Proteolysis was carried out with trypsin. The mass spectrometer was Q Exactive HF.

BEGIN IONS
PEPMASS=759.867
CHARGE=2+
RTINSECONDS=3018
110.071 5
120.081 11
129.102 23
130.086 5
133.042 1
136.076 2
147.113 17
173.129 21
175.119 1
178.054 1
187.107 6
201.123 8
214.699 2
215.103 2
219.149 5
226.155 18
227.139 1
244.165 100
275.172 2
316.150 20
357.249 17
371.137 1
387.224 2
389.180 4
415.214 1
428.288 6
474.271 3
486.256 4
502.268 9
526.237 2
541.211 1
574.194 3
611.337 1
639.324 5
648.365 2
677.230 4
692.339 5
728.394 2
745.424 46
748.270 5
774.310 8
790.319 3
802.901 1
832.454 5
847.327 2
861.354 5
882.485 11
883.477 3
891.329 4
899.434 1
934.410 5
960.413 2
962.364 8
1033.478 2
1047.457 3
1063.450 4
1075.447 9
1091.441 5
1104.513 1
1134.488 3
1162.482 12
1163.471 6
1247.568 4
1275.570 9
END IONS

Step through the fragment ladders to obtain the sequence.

Precursor neutral mass is 1517.719 Da (m/z 759.867, charge state 2+).

We read the y series from the C-terminus, starting from water plus a proton (19.018):
y1 147.113: +128.095 = K
y2 244.165: +97.052 = P
y3 357.249: +113.084 = L/I
y4 428.288: +71.039 = A
y6 648.365: +220.077 = a gap, perhaps G + Y
y7 745.424: +97.059 = P
y8 882.485: +137.061 = H
y9 1033.478: +150.993 = C(+47.98)
y10 1104.513: +71.035 = A
Last y -> MH+ (whole peptide): 414.21 = a gap of unknown composition

b ions read from the N-terminal end; the starting point is a proton (1.007):
b2 201.123: +200.116 = a gap, perhaps L/I + S, or T + V
b3 316.150: +115.027 = D
b4 415.214: +99.064 = V
b5 486.256: +71.042 = A
b? 774.310: +288.054 = a gap of unknown composition
b? 1091.441: +317.131 = a gap, perhaps M + W
b? 1162.482: +71.041 = A
b? 1275.570: +113.088 = L/I
Remaining mass between the last b ion and MH+ - H2O: 225.15 = a gap, perhaps K + P

What the steps support is [200.116 Da]DVAC(triox)HP[220.077 Da]ALPK; they leave the rest open. I and L are not distinguished.

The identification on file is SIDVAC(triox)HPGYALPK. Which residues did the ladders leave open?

The gap of 200.116 is SI, calculated 200.116.
The gap of 220.077 is GY, calculated 220.085.
Peptide mass: 1517.718 Da (calculated).

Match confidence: 90%
What each peak is:
110.071 → imm. H
129.102 → y1-18
130.086 → y1-17
136.076 → imm. Y
147.113 → y1
173.129 → a2
187.107 → int. DV-28
201.123 → b2
215.103 → int. DV
226.155 → y2-18
227.139 → y2-17
244.165 → y2
316.150 → b3
357.249 → y3
387.224 → a4
389.180 → int. PGYA
415.214 → b4
428.288 → y4
486.256 → b5
502.268 → int. PGYAL
648.365 → y6
728.394 → y7-17
745.424 → y7
774.310 → b7
882.485 → y8
1033.478 → y9
1063.450 → a10
1091.441 → b10
1104.513 → y10
1134.488 → a11
1162.482 → b11
1247.568 → a12
1275.570 → b12